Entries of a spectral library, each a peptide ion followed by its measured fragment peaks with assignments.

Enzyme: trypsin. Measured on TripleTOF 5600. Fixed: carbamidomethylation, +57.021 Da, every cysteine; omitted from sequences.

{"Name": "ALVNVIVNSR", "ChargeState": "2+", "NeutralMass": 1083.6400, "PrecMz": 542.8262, "peaks": {"157.1330": [0.464, "a2"], "185.1298": [0.233, "b2"], "185.1634": [0.063, "internal LV-CO"], "186.1297": 0.105, "197.0922": 0.084, "213.1607": [0.086, "internal LV"], "214.1182": [0.250, "internal VN"], "227.1205": 0.084, "239.1762": 0.084, "262.1526": [0.186, "y2"], "272.1458": 0.084, "284.1950": [0.086, "b3"], "296.1137": 0.084, "301.1731": 0.063, "327.0897": 0.084, "327.1978": 0.107, "341.1553": 0.063, "353.2132": 0.063, "359.1671": [0.127, "y3-NH3"], "475.2614": [0.359, "y4"], "480.2800": [0.105, "b5-NH3"], "497.3075": [0.169, "b5"], "588.3473": [1.000, "y5"], "589.3378": 0.063, "628.4384": 0.042, "649.2864": 0.063, "687.4175": [0.423, "y6"], "741.5010": 0.042, "783.4364": [0.042, "y7-H2O"], "784.4472": 0.084, "801.4587": [0.956, "y7"], "802.4850": 0.042, "811.4297": 0.042, "812.4142": 0.042, "856.5336": 0.105, "900.5294": [0.428, "y8"], "911.5176": 0.042, "1024.5438": 0.042, "1136.4166": 0.021, "1227.4520": 0.021, "1229.5621": 0.021, "1281.6259": 0.021, "1291.6530": 0.021, "1294.5498": 0.021, "1327.6201": 0.022}}
Confidence in the match: very strong, 99%

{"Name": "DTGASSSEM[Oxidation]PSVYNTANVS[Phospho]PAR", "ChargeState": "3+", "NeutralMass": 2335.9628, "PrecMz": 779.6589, "peaks": {"136.0755": [0.278, "imm Y"], "154.0411": 0.167, "199.0703": [0.167, "b2-H2O"], "216.1009": 0.111, "217.0807": [0.111, "b2"], "226.0914": 0.111, "227.0828": 0.111, "230.1506": 0.111, "256.0898": [0.500, "b3-H2O"], "278.1116": [0.167, "internal YN"], "315.1271": 0.167, "316.1093": 0.222, "343.2067": [0.778, "y3"], "345.1393": [0.500, "b4"], "364.1217": 0.167, "379.1538": 0.222, "405.1884": 0.222, "412.2428": 0.170, "432.1732": [0.389, "b5"], "484.1501": 0.167, "496.2037": 0.167, "510.2056": [0.559, "y4"], "511.2969": [0.278, "y5-H3PO4"], "520.1800": 0.167, "574.2350": 0.222, "586.7722": 0.167, "619.3021": 0.167, "625.3345": [0.500, "y6-H3PO4"], "626.3202": 0.167, "662.3184": 0.167, "696.3779": [0.445, "y7-H3PO4"], "699.2539": 0.167, "723.3071": [0.500, "y6"], "728.3336": [0.444, "y13 2+"], "741.3370": 0.222, "758.2337": 0.278, "773.9950": [0.389, "precursor-NH3 3+"], "794.3580": [0.739, "y7"], "797.4122": [0.279, "y8-H3PO4"], "864.3224": 0.167, "882.3122": [1.000, "b9"], "895.4023": [0.444, "y8"], "911.4522": [0.278, "y9-H3PO4"], "912.4822": 0.180, "914.3984": 0.225, "914.8860": 0.222, "946.4620": 0.222, "1009.4216": 0.278, "1009.4734": 0.278, "1010.4514": 0.225, "1052.4359": [0.278, "y20-NH3 2+"], "1057.5001": 0.278, "1074.5155": [0.278, "y10-H3PO4"], "1148.4178": 0.167, "1155.4722": [0.269, "y10-NH3"], "1165.4470": [0.336, "b12"], "1172.5066": [0.392, "y10"], "1173.5354": 0.167, "1182.4512": 0.111, "1191.6271": 0.111, "1216.4185": 0.111, "1328.5094": [0.167, "b13"], "1340.6533": 0.222, "1357.6699": [0.174, "y13-H3PO4"]}}
Confidence in the match: very strong, 99%

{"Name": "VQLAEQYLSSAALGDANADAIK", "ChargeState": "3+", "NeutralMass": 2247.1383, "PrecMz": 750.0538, "peaks": {"120.0814": 0.033, "136.0751": [0.045, "imm Y"], "147.1118": [0.030, "y1"], "211.1122": 0.034, "228.1324": [0.115, "b2"], "260.1937": [0.020, "y2"], "281.1161": 0.018, "314.1801": 0.018, "329.1475": [0.027, "internal AEQ"], "331.2351": [0.065, "y3"], "332.2145": 0.020, "341.2195": [0.062, "b3"], "372.1494": [0.017, "internal DANA"], "379.2327": 0.052, "412.2592": [0.035, "b4"], "429.1763": 0.019, "446.2576": [0.056, "y4"], "473.2547": 0.062, "475.2298": 0.020, "494.2608": [0.037, "y10 2+"], "517.2927": [0.051, "y5"], "523.2842": [0.031, "b5-H2O"], "541.2973": [0.049, "b5"], "551.2803": 0.049, "598.2239": 0.017, "605.2900": 0.025, "614.3118": [0.019, "y6-NH3"], "615.2338": 0.038, "631.3271": 0.208, "652.3314": [0.059, "y14 2+"], "669.3549": [0.109, "b6"], "702.3821": [0.082, "y7"], "728.3154": 0.046, "744.3605": 0.026, "787.3870": 0.020, "804.4182": 0.021, "815.3882": [0.024, "b7-NH3"], "817.4072": [0.196, "y8"], "818.3878": 0.026, "832.4186": [0.204, "b7"], "857.4083": [0.024, "y9-NH3"], "874.4267": [1.000, "y9"], "945.4968": [0.108, "b8"], "946.5202": 0.018, "987.5117": [0.233, "y10"], "994.4232": 0.030, "1014.5148": [0.018, "b9-H2O"], "1032.5365": [0.031, "b9"], "1034.5195": 0.026, "1058.5452": [0.167, "y11"], "1083.5331": 0.021, "1083.5518": 0.042, "1101.5630": [0.019, "b10-H2O"], "1129.5848": [0.036, "y12"], "1172.5995": [0.164, "b11-H2O"], "1190.5979": [0.065, "b11"], "1261.6364": [0.107, "b12"], "1303.6554": [0.056, "y14"], "1374.7316": [0.089, "b13"], "1399.6658": 0.024, "1431.7466": [0.017, "b14"], "1617.8063": [0.018, "b16"], "1802.8884": [0.018, "b18"], "2248.1548": [0.060, "precursor"]}}
Confidence in the match: very strong, 99%